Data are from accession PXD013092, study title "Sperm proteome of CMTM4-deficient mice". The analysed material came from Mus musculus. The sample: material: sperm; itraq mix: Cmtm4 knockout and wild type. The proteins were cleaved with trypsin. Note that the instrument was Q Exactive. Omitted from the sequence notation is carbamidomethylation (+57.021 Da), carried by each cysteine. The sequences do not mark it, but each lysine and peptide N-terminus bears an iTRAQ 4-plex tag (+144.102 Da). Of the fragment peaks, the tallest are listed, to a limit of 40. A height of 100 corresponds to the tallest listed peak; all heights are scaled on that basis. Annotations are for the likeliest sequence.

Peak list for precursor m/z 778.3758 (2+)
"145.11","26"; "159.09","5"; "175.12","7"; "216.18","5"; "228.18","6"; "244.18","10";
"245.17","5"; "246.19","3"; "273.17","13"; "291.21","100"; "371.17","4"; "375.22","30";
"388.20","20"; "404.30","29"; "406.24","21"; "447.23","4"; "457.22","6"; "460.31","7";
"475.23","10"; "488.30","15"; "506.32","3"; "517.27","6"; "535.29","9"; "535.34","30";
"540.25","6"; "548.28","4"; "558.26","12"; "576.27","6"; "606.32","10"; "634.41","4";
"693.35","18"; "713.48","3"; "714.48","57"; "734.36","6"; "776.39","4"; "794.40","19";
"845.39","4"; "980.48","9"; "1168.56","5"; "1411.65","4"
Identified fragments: y(1) (291.21), y(2) (406.24), y(3) (535.29), y(4) (606.32), y(5) (693.35), y(6) (794.40), y(7) (980.48), y(9) (1168.56), b(1) (273.17), b(2) (388.20), b(3) (475.23), b(4) (576.27), y(3)-H2O (517.27), y(6)-H2O (776.39), b(2)-NH3 (371.17), b(3)-H2O (457.22), b(4)-H2O (558.26), b(6)-H2O (845.39), a(1) (245.17), a(3) (447.23), a(4) (548.28), imm W (159.09), tag ion (145.11)
Peptide: QDSTWTSAEDK (high, 99%)
Modified residues: only the fixed ones; Chemical formula: C60[13C]6H102N16[15N]2O25; Calculated mass: 1554.7406 Da; Mass error: -2.3 ppm; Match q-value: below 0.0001; Protein's organism: Mus musculus; Precursor neutral mass: 1554.737 Da; Residues the ladder does not order: none